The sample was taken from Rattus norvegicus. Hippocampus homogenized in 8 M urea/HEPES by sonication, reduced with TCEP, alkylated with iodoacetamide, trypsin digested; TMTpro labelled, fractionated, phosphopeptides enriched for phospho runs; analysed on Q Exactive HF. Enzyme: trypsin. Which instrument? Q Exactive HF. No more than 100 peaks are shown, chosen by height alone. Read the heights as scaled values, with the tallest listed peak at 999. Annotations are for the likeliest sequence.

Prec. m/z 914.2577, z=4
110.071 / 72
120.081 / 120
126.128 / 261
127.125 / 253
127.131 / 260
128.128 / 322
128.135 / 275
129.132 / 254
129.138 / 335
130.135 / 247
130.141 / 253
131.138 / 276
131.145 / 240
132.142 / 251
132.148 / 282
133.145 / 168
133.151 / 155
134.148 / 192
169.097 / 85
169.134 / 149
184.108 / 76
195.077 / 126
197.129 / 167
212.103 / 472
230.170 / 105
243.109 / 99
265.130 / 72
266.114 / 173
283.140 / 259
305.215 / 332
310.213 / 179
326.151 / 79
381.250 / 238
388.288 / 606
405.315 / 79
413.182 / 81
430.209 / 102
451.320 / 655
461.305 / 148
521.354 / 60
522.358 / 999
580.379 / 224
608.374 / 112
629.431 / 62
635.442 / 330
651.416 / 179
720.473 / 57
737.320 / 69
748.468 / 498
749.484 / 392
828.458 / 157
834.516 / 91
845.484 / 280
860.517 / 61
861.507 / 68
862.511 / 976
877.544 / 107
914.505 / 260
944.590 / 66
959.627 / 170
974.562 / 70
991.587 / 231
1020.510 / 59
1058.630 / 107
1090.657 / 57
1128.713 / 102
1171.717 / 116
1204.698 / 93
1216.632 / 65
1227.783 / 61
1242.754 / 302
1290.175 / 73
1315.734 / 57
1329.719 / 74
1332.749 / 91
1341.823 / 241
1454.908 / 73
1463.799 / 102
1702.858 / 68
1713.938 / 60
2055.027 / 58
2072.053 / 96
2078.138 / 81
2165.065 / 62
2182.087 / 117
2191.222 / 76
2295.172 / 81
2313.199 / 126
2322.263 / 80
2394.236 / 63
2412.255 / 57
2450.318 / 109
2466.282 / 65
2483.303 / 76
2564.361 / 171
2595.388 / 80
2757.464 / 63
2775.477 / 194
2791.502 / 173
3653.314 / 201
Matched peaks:
y(1)+ 451.320
y(2)+ 522.358
y(3)+ 635.442
y(4)+ 749.484
y(5)+ 877.544
y(6)+ 991.587
y(7)+ 1090.657
y(8)+ 1204.698
y(9)+ 1332.749
y(10)+ 1463.799
y(12)+ 1713.938
y(16)+ 2072.053
y(18)+ 2313.199
y(19)+ 2412.255
y(20)+ 2483.303
b(2)+ 212.103
b(3)+ 283.140
b(4)+ 430.209
b(5)+ 862.511
b(7)+ 1058.630
b(8)+ 1171.717
b(9)+ 1242.754
b(10)+ 1341.823
b(11)+ 1454.908
b(17)+ 2078.138
b(18)+ 2191.222
b(19)+ 2322.263
b(20)+ 2450.318
b(21)+ 2564.361
y(5)-NH3+ 860.517
y(6)-NH3+ 974.562
y(9)-NH3+ 1315.734
y(16)-NH3+ 2055.027
y(17)-H2O+ 2182.087
y(18)-H2O+ 2295.172
y(19)-H2O+ 2394.236
y(20)-NH3+ 2466.282
y(21)-NH3++ 1290.175
y(23)-NH3+ 2775.477
b(2)-NH3+ 195.077
b(3)-H2O+ 265.130
b(3)-NH3+ 266.114
b(4)-NH3+ 413.182
b(5)-NH3+ 845.484
a(2)+ 184.108
a(5)+ 834.516
internal PA 169.097
internal PV-CO 169.134
internal PV 197.129
internal QN 243.109
internal PVL 310.213
internal PVLA 381.250
internal FK[+304.2071] 580.379
internal K[+304.2071]PV 629.431
internal AFK[+304.2071] 651.416
internal PAFK[+304.2071] 748.468
internal PAFK[+304.2071]PV 944.590
immonium H 110.071
immonium F 120.081
tag ion 305.215
reporter ion 126.128
reporter ion 127.125
reporter ion 127.131
reporter ion 128.128
reporter ion 128.135
reporter ion 129.132
reporter ion 129.138
reporter ion 130.135
reporter ion 130.141
reporter ion 131.138
reporter ion 131.145
reporter ion 132.142
reporter ion 132.148
reporter ion 133.145
reporter ion 133.151
reporter ion 134.148
Peptide matches:
1. NPAFK[+304.2071]PVLAVIQAGDDHLMQNVNQNLAK[+304.2071] (99%)
Modifications: a TMTpro tag on K5 and a TMTpro tag on K28 | Elemental formula: C150[13C]14H267N41[15N]4O46S | Calculated monoisotopic mass: 3653.0009 Da | Error: +0.2 ppm | Share of listed intensity explained: 83% | Cleavages seen: 22 of 27 | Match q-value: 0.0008